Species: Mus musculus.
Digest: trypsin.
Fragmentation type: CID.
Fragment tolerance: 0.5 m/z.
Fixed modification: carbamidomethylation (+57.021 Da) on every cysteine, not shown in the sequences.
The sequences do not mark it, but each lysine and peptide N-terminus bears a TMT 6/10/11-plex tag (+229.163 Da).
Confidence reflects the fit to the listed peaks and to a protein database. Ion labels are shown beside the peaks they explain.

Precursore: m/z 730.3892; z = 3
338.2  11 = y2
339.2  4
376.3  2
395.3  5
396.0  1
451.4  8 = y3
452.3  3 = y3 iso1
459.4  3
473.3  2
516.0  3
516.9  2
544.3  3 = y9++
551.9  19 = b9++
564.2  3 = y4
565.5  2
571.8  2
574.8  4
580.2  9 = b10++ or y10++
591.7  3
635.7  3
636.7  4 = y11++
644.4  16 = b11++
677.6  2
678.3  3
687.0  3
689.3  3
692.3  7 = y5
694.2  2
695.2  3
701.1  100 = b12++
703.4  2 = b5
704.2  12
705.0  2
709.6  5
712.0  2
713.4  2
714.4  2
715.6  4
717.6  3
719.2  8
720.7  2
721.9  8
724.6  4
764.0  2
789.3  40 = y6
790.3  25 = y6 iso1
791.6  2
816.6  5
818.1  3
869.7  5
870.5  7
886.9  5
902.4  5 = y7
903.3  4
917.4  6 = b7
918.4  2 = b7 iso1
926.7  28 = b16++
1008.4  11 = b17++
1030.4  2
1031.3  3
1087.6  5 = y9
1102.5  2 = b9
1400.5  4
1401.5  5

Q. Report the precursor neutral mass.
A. With 1.00728 as the proton mass, (m/z − 1.00728) × 3 = 2188.146 Da.

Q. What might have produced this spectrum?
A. SNNGTDVNAGQIPQLLYR
P(correct): 0.99
Alternatives: none found

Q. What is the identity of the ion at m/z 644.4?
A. m/z 644.4 is b11++: the first 11 residues (SNNGTDVNAGQ), charge 2+.

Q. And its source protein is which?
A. E3 ubiquitin-protein ligase MYCBP2 (Mycbp2, Q7TPH6), residues 1368 to 1385.